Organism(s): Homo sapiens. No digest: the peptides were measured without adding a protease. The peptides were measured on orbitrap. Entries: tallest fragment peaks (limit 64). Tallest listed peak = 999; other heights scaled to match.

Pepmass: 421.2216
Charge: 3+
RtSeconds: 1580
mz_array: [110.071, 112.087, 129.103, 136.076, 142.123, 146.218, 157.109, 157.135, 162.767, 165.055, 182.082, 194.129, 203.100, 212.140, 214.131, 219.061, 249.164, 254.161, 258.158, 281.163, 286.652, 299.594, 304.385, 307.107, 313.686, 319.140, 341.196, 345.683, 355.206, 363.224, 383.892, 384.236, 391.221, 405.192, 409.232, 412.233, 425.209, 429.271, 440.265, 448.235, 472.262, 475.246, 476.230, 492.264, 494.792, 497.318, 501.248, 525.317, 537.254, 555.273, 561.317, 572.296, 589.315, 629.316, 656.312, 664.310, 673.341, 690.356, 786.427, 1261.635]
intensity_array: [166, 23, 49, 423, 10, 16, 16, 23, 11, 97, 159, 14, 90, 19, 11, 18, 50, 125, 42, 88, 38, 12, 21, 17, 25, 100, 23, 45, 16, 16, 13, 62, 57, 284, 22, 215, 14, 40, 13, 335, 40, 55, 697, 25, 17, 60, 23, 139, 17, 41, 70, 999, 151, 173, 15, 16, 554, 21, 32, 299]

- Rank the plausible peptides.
  RTM[Oxidation]AITPRHY (0.99)

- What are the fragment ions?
  - y4+, 572.296
- b4+, 476.230
- y5+, 673.341
- imm Y, 136.076
- a4+, 448.235
- b3+, 405.192
- b4-CH4SO+, 412.233
- imm H, 110.071
- y1+, 182.082
- b5+, 589.315
- b5-CH4SO+, 525.317
- int PR, 254.161
- y2+, 319.140
- b3++, 203.100
- a5+, 561.317
- int PRH, 391.221
- y3+, 475.246
- b6++, 345.683
- b2+, 258.158
- y4-NH3+, 555.273
- b8++, 472.262
- y4++, 286.652
- y6+, 786.427
- b3-CH4SO+, 341.196
- imm R-NH3, 112.087
- b6+, 690.356
- y5-NH3+, 656.312

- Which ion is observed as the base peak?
  m/z 572.296: y4+, the last 4 residues (PRHY), charge 1+.